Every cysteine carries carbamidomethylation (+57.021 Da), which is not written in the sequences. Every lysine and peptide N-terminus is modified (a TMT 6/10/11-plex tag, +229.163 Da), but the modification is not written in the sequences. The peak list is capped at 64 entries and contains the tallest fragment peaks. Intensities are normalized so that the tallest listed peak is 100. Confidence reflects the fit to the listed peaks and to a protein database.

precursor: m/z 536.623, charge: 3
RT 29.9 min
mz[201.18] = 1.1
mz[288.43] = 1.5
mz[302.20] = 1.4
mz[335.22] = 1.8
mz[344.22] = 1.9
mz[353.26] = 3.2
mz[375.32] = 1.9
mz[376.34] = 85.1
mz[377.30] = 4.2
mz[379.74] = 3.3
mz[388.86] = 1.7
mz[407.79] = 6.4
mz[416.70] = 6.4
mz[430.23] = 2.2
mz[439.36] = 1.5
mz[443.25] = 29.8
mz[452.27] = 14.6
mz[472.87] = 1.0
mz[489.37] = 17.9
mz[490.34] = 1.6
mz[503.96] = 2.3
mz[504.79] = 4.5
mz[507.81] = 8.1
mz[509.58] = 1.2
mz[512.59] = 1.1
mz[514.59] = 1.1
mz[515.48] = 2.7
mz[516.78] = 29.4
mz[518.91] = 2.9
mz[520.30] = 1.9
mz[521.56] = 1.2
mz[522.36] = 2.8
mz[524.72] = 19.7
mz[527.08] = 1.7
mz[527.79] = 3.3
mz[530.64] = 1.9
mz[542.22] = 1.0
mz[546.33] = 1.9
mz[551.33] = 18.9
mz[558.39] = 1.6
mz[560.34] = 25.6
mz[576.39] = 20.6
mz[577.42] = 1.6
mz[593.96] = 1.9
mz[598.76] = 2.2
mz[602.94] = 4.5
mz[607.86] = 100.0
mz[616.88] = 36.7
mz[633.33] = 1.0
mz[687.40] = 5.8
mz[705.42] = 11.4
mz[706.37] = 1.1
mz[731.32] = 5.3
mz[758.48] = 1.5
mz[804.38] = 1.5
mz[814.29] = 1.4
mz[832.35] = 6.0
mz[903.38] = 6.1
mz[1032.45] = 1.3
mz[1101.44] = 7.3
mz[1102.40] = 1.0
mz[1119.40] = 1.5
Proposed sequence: DEEQTAESIK - 99%
PTMs: only the fixed ones; Elemental formula: C62[13C]8H116N14[15N]2O26; Share of listed intensity explained: 85%; Protein match: DNA replication licensing factor MCM6 (MCM6, Q14566); Location: 317-326; Taxon: Homo sapiens; Residues whose order the peaks leave open: D1-Q4
Peak labels: 376.34 y1, 489.37 y2, 576.39 y3, 705.42 y4, 353.26 y4²⁺, 731.32 b4, 832.35 b5, 416.70 b5²⁺, 903.38 b6, 452.27 b6²⁺, 1032.45 b7, 516.78 b7²⁺, 560.34 b8²⁺, 616.88 b9²⁺, 687.40 y4-H2O, 379.74 y5-H2O²⁺, 430.23 y6-H2O²⁺, 407.79 b5-H2O²⁺, 443.25 b6-H2O²⁺, 507.81 b7-H2O²⁺, 1101.44 b8-H2O, 551.33 b8-H2O²⁺, 607.86 b9-H2O²⁺, 377.30 y1 M+1, 490.34 y2 M+1, 577.42 y3 M+1, 706.37 y4 M+1, 1102.40 b8-H2O M+1

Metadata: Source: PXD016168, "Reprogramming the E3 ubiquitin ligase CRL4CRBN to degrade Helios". In terms of species, the sample is from Homo sapiens. The study develops small-molecule molecular glues that reprogram the CRL4-CRBN E3 ligase to degrade the Treg transcription factor Helios. Global proteomics in Jurkat cells treated with DMSO (triplicate) or 1 µM of compound ALV1 or ALV2 for 4 hours assesses degradation selectivity, with all conditions multiplexed in one TMT 11-plex pool analysed as 24 fractions. Recorded for this sample: run type: fraction series; strain: Jurkat; material: cells; health: T-cell acute lymphoblastic leukemia cell line; time: 4 hours; tmt channels: vehicle (DMSO) x3, ALV1 1 µM, ALV2 1 µM; fraction: 5. Digest: trypsin. Spectra from Orbitrap Fusion Lumos, fragmentation method CID. Low-resolution MS/MS; allow 0.5 m/z on fragment masses.